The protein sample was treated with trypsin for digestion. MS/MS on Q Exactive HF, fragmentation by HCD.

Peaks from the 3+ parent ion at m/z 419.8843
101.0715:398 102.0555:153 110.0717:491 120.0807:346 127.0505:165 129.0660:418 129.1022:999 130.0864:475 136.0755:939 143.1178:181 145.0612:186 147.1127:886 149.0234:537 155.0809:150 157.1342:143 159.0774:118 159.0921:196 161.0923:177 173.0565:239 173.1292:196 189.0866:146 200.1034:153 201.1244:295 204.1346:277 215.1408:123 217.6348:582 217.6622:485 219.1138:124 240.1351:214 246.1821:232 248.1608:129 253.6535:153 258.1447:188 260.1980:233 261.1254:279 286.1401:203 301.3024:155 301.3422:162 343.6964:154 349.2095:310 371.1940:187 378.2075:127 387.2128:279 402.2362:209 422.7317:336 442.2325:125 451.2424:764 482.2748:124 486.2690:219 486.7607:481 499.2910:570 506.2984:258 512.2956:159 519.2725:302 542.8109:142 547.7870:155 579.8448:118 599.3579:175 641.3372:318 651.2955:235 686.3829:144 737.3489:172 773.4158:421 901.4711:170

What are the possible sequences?
DGLAGASSHITTK - 99%

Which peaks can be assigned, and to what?
y1-H2O = 129.10; y1 = 147.11; y9++ = 451.24; imm H = 110.07; y10++ = 486.76; y1-NH3 = 130.09; y7 = 773.42; y8++ = 422.73; y3 = 349.21; y7++ = 387.21; b2 = 173.06; b3 = 286.14; a3 = 258.14; a2 = 145.06; y5 = 599.36; y9 = 901.47; y6++ = 343.70; internal AGA = 200.10; y6 = 686.38; y2 = 248.16; y7-H2O++ = 378.21; y9-H2O++ = 442.23

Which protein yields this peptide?
GDNF family receptor alpha-1 (Gfra1, P97785), residues 423 to 435 (shared; other genes: 1).